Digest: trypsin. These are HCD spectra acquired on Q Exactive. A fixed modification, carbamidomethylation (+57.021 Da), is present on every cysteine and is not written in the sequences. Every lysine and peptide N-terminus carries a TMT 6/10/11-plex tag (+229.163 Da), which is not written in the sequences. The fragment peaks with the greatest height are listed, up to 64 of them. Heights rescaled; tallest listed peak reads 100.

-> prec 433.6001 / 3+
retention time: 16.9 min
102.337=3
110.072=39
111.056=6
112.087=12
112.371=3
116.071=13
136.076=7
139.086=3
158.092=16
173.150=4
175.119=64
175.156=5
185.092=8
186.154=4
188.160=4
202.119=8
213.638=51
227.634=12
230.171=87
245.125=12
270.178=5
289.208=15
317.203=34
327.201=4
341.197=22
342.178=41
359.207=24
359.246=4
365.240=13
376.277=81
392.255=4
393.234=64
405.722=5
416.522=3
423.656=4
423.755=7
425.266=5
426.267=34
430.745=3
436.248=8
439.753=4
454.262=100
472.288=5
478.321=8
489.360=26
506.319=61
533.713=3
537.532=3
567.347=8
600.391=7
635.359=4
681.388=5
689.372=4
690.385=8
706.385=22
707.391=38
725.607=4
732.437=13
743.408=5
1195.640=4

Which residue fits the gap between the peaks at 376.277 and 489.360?
The observed gap, 113.083, agrees with the residue mass of leucine or isoleucine (L/I), 113.084.

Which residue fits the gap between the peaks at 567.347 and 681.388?
Subtraction gives 114.041, which matches the residue mass of asparagine (N) (114.043).

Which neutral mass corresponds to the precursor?
1297.778 Da = 3 × (m/z − 1.00728).

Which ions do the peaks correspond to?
[(376.277, "y1"), (489.360, "y2"), (317.203, "b1"), (454.262, "b2"), (227.634, "b2^2+"), (567.347, "b3"), (681.388, "b4"), (341.197, "b4^2+"), (405.722, "b5^2+"), (359.246, "y1-NH3"), (600.391, "y3-H2O"), (436.248, "b2-H2O"), (289.208, "a1"), (426.267, "a2"), (110.072, "imm. H"), (230.171, "whole tag")]

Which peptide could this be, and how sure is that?
SHLNEIK (prob. 0.99)

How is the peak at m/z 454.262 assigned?
The annotation at m/z 454.262 is b2, which stands for the first 2 residues (SH), charge 1+.

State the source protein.
Mast cell carboxypeptidase A (CPA3, P15088), residues 292 to 298.

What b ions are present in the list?
b1, b2, b3, b4 and b5.

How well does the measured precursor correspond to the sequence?
A theoretical m/z of 433.5993 puts the error at +1.9 ppm.